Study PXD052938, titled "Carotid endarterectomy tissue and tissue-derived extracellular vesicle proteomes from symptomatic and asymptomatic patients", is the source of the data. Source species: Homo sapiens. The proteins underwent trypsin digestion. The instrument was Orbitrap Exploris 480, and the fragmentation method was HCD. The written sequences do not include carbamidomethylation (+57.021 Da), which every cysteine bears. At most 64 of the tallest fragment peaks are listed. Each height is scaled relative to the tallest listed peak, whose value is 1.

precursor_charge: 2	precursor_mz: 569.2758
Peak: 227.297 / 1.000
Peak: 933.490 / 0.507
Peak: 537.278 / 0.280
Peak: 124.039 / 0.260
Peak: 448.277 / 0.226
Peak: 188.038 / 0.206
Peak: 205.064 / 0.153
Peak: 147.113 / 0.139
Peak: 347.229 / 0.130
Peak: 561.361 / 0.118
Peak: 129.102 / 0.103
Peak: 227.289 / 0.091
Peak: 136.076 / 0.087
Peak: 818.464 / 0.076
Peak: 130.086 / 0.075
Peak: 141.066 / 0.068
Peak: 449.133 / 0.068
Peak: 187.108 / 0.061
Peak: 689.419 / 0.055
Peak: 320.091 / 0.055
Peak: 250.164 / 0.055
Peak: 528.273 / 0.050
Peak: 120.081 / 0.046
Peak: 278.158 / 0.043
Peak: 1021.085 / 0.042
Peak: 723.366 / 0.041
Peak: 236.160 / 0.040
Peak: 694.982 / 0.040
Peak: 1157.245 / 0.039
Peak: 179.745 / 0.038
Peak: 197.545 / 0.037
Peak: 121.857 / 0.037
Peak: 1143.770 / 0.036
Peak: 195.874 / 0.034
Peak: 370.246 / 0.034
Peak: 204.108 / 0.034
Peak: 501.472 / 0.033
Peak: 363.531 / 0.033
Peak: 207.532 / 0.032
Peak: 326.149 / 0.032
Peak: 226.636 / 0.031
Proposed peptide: GM(+15.99)DEQLTSLK (firm, 99%)
Mods: oxidation on M2; Theoretical neutral mass: 1136.5383 Da; Explained intensity: 45%; Backbone bonds with an ion: 7 of 9; Protein match: Utrophin (UTRN, P46939); Residues: 1513-1522; Protein's organism: Homo sapiens; Precursor neutral mass: 1136.537 Da; Stretches of unproven order: G1-M2, S8-L9
Ion assignments: {"y1": 147.113, "y3": 347.229, "y4": 448.277, "y5": 561.361, "y6": 689.419, "y7": 818.464, "y8": 933.490, "b2": 205.064, "b3": 320.091, "b4": 449.133, "y1-H2O": 129.102, "y1-NH3": 130.086, "b2-CH4SO": 141.066, "precursor-CH4SO^2": 537.278}